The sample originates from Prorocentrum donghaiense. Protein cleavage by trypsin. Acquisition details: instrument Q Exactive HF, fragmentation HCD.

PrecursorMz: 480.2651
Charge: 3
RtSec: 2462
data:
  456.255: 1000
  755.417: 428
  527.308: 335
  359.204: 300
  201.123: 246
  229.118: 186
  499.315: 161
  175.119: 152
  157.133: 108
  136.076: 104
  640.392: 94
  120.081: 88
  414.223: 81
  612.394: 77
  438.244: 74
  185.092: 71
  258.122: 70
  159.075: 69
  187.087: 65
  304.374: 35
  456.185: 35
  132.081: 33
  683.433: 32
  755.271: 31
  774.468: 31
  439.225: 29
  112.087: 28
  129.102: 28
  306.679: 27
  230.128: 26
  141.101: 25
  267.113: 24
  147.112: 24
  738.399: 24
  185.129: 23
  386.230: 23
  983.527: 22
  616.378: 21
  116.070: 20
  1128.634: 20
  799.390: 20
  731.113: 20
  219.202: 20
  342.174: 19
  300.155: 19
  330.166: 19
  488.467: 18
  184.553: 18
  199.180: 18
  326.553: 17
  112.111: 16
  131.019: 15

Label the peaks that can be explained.
456.26 [y4], 755.42 [b6], 527.31 [b4], 359.20 [y3], 201.12 [LD-CO internal], 229.12 [LD internal], 499.32 [a4], 175.12 [y1], 640.39 [b5], 414.22 [b3], 612.39 [a5], 438.24 [y4-H2O], 185.09 [PS internal], 258.12 [AW internal], 439.23 [y4-NH3], 112.09 [immonium R-NH3], 230.13 [AW-CO internal], 386.23 [a3], 983.53 [b8], 799.39 [y7], 342.17 [y3-NH3]

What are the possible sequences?
RAWILDLDPPSR (confidence 99%)

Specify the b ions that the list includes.
b3, b4, b5, b6 and b8.